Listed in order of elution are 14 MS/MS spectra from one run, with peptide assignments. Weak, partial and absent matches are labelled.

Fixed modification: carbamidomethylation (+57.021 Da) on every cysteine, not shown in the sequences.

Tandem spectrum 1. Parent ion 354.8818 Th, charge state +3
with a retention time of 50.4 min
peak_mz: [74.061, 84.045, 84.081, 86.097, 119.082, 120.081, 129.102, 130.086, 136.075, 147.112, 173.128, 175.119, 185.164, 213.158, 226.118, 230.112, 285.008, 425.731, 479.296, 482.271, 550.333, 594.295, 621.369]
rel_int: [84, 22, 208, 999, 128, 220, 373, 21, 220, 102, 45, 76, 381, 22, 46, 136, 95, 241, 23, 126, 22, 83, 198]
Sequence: LVTQAAGFKK, probability 0.99
Peak identities: 74.061 y1 2+, 84.045 immonium Q-NH3, 84.081 immonium K-NH3, 86.097 immonium L/I, 120.081 immonium F, 129.102 y1-H2O, 130.086 y1-NH3, 147.112 y1, 185.164 a2, 213.158 b2, 230.112 internal-TQ, 479.296 y4, 550.333 y5, 621.369 y6

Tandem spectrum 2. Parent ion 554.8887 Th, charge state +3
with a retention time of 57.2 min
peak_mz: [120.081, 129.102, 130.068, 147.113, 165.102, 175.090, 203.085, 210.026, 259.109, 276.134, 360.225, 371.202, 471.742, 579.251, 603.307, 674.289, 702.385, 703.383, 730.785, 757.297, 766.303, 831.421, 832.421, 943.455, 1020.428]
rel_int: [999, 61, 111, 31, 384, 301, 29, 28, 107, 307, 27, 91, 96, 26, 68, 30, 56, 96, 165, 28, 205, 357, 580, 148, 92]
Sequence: MAGMDHGSMAGMDHSK, probability 0.90
Peak identities: 129.102 y1-H2O, 147.113 y1, 175.090 a2, 203.085 b2, 371.202 y3, 579.251 y11 2+, 674.289 y6, 730.785 y14 2+, 757.297 y15-H2O 2+, 766.303 y15 2+, 1020.428 y10

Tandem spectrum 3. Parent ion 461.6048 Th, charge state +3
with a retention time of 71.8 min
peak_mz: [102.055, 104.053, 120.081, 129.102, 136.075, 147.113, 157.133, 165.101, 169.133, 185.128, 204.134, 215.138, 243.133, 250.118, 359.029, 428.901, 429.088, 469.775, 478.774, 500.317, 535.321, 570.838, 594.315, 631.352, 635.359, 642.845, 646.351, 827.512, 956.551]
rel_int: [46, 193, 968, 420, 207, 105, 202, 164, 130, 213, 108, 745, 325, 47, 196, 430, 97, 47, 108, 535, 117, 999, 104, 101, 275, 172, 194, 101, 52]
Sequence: LEALEGEIRKPK, probability 0.99
Peak identities: 102.055 immonium E, 129.102 y1-H2O, 147.113 y1, 215.138 a2, 243.133 b2, 469.775 y8-H2O 2+, 478.774 y8 2+, 535.321 y9 2+, 570.838 y10 2+, 635.359 y11 2+, 827.512 y7, 956.551 y8

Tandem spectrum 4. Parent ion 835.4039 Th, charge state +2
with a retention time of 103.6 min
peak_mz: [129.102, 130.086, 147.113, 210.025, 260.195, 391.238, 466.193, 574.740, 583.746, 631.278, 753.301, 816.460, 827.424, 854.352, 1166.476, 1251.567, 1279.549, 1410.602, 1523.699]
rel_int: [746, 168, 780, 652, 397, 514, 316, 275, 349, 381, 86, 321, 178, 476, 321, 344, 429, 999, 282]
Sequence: SRGCYETPGGTIMLK, probability 0.90
Peak identities: 129.102 y1-H2O, 130.086 y1-NH3, 147.113 y1, 260.195 y2, 391.238 y3, 574.740 b11-H2O 2+, 583.746 b11 2+, 631.278 b12-H2O 2+, 753.301 b6, 816.460 y8, 854.352 b7, 1166.476 b11, 1251.567 a12, 1279.549 b12, 1410.602 b13, 1523.699 b14

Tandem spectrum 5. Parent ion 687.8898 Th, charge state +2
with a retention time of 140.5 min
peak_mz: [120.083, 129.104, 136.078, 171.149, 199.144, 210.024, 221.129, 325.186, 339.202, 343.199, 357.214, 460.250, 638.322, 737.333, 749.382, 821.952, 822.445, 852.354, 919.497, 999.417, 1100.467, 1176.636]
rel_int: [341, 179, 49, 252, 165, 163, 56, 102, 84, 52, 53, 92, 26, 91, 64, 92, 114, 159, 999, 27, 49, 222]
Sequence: VVGSLPAISYAAAR, probability 0.90
Peak identities: 136.078 immonium Y, 171.149 a2, 199.144 b2, 325.186 b4-H2O, 343.199 b4, 357.214 internal-VGSL, 460.250 y9 2+, 638.322 y6, 822.445 y8, 919.497 y9, 1176.636 y12

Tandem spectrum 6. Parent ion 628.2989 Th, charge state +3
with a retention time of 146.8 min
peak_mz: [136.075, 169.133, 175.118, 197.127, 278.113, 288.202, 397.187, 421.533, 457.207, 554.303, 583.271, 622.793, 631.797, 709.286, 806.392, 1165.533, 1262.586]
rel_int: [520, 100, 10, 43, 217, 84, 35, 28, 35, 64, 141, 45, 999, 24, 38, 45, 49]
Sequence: GGYFPVPPFDHDHEIR, probability 0.90
Peak identities: 136.075 immonium Y, 169.133 internal-PV-CO, 175.118 y1, 197.127 internal-PV, 278.113 b3, 288.202 y2, 457.207 internal-PPFD, 554.303 y4, 583.271 y9 2+, 622.793 y10-H2O 2+, 631.797 y10 2+, 806.392 y6, 1165.533 y9, 1262.586 y10

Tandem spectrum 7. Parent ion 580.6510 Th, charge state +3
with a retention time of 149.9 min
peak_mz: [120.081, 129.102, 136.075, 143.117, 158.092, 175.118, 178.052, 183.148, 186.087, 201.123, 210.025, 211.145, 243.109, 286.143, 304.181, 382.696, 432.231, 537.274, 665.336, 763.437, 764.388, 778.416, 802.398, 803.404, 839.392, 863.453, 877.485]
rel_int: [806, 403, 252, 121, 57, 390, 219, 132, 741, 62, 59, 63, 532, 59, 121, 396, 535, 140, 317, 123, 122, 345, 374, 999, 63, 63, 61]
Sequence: MRHPLEVVLQYAQR, probability 0.90
Peak identities: 136.075 immonium Y, 158.092 y1-NH3, 175.118 y1, 382.696 b6 2+, 432.231 b7 2+, 537.274 y4, 665.336 y5, 764.388 b6, 778.416 y6, 863.453 b7, 877.485 y7

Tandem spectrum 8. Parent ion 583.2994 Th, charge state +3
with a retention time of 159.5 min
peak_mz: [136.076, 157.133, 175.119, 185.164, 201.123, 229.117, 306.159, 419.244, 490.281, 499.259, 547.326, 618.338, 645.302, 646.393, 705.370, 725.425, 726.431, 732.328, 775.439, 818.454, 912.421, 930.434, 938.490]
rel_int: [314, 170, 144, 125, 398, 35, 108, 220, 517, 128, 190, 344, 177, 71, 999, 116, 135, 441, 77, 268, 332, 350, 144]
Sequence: DMRLESPTLSQALMR, probability 0.99
Peak identities: 175.119 y1, 201.123 internal-LS, 306.159 y2, 419.244 y3, 490.281 y4, 618.338 y5, 645.302 b5, 705.370 y6, 732.328 b6, 818.454 y7, 912.421 b8-H2O, 930.434 b8

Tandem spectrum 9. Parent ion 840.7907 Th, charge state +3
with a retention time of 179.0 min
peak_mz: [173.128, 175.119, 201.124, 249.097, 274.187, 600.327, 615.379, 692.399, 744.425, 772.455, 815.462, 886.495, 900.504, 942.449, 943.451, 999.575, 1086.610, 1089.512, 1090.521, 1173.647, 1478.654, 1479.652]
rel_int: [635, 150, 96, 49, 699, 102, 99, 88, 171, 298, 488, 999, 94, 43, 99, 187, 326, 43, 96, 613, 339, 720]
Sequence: QHKPVVMALNTQSSIAAELIDVR, probability 0.90
Peak identities: 173.128 internal-SI-CO, 175.119 y1, 201.124 internal-SI, 249.097 b2-NH3, 274.187 y2, 615.379 y5, 744.425 y6, 815.462 y7, 886.495 y8, 999.575 y9, 1086.610 y10, 1173.647 y11

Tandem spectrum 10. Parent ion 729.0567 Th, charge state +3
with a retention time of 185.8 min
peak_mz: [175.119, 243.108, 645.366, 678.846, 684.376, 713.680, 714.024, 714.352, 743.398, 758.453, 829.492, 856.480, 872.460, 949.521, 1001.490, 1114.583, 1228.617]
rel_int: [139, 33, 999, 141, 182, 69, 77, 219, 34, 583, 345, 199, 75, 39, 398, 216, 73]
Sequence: SGIRITDEELNQAIGTIAQR, probability 0.90
Peak identities: 175.119 y1, 243.108 internal-NQ, 645.366 y6, 678.846 b12 2+, 714.352 b13 2+, 743.398 b7, 758.453 y7, 829.492 y8, 872.460 b8, 1001.490 b9, 1114.583 b10, 1228.617 b11

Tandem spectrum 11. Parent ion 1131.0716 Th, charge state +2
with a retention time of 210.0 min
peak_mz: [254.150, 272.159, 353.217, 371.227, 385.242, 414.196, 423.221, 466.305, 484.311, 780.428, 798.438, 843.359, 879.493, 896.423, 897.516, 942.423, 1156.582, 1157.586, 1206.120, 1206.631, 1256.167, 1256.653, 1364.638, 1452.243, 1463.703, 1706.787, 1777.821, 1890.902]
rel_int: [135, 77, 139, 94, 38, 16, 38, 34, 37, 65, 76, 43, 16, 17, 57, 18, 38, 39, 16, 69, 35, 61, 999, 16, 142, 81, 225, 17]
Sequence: VATVIADQVPELEMQDVFEK, probability 0.90
Peak identities: 254.150 b3-H2O, 272.159 b3, 353.217 b4-H2O, 371.227 b4, 385.242 internal-ATVI, 414.196 internal-ADQV, 423.221 y3, 466.305 b5-H2O, 484.311 b5, 780.428 b8-H2O, 798.438 b8, 879.493 b9-H2O, 896.423 y7, 1364.638 y11, 1463.703 y12, 1706.787 y14, 1777.821 y15, 1890.902 y16

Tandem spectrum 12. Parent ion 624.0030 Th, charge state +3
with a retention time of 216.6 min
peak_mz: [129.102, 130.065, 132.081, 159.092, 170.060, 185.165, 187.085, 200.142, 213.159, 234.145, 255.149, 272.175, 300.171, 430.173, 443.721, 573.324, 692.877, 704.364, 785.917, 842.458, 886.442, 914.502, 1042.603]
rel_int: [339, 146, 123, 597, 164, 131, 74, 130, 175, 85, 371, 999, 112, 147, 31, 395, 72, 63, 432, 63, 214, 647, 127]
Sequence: WIWDQVKPLMPELSK, probability 0.99
Peak identities: 129.102 y1-H2O, 159.092 immonium W, 234.145 y2, 272.175 a2, 300.171 b2, 430.173 internal-WDQ, 573.324 y5, 692.877 y12 2+, 704.364 y6, 785.917 y13 2+, 842.458 y14 2+, 914.502 y8, 1042.603 y9

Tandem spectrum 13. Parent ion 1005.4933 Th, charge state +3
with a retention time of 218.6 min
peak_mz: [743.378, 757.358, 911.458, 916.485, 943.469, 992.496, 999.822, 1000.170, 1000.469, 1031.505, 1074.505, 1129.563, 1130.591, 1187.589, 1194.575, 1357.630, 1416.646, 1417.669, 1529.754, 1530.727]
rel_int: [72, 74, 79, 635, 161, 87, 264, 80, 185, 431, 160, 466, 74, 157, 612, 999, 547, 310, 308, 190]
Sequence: ARDLWDSVMINDLKYYDGSVQQIER, probability 0.90
Peak identities: 743.378 y12 2+, 757.358 b6, 916.485 y8, 943.469 b8, 992.496 b16 2+, 999.822 precursor-NH3 3+, 1031.505 y9, 1074.505 b9, 1129.563 y19 2+, 1187.589 b10, 1194.575 y10, 1357.630 y11, 1416.646 b12, 1529.754 b13

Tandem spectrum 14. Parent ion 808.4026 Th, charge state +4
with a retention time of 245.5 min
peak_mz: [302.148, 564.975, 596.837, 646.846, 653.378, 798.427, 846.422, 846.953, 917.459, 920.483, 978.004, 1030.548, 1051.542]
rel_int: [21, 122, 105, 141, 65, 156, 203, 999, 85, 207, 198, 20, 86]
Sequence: QMAKEEGVANAFDFPGFVPAYIRPLFCR, probability 0.60 / other, probability 0.40
Peak identities: 302.148 internal-FPG, 564.975 y14 3+, 646.846 y10 2+, 798.427 y13 2+, 846.953 y14 2+, 920.483 y15 2+, 978.004 y16 2+, 1051.542 y17 2+

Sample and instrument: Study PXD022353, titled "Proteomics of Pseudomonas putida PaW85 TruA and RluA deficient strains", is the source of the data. Taxon: Pseudomonas putida KT2440. Sample conditions: strain: PaW85 (KT2440 isogenic); material: whole cells; genotype: rluA deletion; medium: M9 glucose + casamino acids; time: mid-log phase. Proteins were subjected to digestion with trypsin. The mass spectrometer used for acquisition was LTQ Orbitrap XL.